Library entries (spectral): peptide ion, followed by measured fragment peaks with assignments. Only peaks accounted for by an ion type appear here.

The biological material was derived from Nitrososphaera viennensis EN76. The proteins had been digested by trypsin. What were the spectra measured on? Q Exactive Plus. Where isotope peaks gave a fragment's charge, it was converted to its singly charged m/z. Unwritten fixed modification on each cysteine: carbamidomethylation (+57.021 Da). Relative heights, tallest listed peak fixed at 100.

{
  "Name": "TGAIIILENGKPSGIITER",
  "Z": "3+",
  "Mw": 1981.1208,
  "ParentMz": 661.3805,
  "peak_mz": [157.13,159.08,175.12,185.09,185.13,186.12,199.18,227.18,230.11,242.15,243.13,298.21,300.17,315.20,340.26,343.20,355.23,357.18,405.21,414.20,428.29,436.75,438.27,456.28,518.29,586.32,641.84,688.40,775.43,872.48,1057.59,1171.65,1283.66,1300.69,1413.77,1526.85,1639.93],
  "I": [9,39,7,9,2,6,16,16,62,1,5,1,5,17,5,25,2,2,3,1,3,4,1,12,4,3,2,1,4,100,8,9,2,11,22,24,24],
  "ann": ["AI-CO internal","b2","y1","PS internal","AI internal","GK internal","II-CO internal","II internal","b3","GAI internal","LE internal","AII internal","NGK internal","a4","III internal","b4","GAII internal","LEN internal","y3","LENG internal","a5","y8(2+)","b5-H2O","b5","y4","y11(2+)","y12-H2O(2+)","y6","y7","y8","y10","y11","y12-NH3","y12","y13","y14","y15"]
}
Posterior probability: 0.99